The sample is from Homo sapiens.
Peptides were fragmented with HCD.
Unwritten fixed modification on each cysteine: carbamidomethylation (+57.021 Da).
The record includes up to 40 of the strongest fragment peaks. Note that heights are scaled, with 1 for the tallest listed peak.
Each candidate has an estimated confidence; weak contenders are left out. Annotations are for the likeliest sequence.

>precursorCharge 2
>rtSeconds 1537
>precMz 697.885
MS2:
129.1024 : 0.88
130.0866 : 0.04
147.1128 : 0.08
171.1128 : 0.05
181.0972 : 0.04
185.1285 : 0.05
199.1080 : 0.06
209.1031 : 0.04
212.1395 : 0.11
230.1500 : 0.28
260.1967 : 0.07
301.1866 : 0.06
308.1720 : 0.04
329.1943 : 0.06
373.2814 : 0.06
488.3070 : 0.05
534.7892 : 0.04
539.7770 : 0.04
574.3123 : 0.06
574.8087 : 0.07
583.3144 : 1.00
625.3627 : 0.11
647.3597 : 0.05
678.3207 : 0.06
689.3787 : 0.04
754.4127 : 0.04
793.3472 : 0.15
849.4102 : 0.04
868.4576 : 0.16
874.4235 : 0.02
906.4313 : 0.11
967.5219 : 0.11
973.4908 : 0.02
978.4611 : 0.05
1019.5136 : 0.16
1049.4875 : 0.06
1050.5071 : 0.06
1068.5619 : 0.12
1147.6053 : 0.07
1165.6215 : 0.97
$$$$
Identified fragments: 583.31 = y10^2 | 1165.62 = y10 | 129.10 = y1-H2O | 230.15 = b2 | 868.46 = y7 | 1068.56 = y9 | 212.14 = b2-H2O | 967.52 = y8 | 625.36 = y5 | 147.11 = y1 | 574.81 = y10-H2O^2 13C | 1147.61 = y10-H2O | 260.20 = y2 | 199.11 = int PT | 574.31 = y10-H2O^2 | 373.28 = y3 | 678.32 = int PTVNEH | 647.36 = y11^2 | 171.11 = int PT-CO | 488.31 = y4 | 689.38 = p-NH3^2 | 534.79 = y9^2 | 181.10 = int PT-H2O | 754.41 = y6 | 130.09 = y1-NH3
Sequences that fit:
#1 TKPTVNEHDLLK - 99%
Organism: Homo sapiens
Measured neutral mass: 1393.755 Da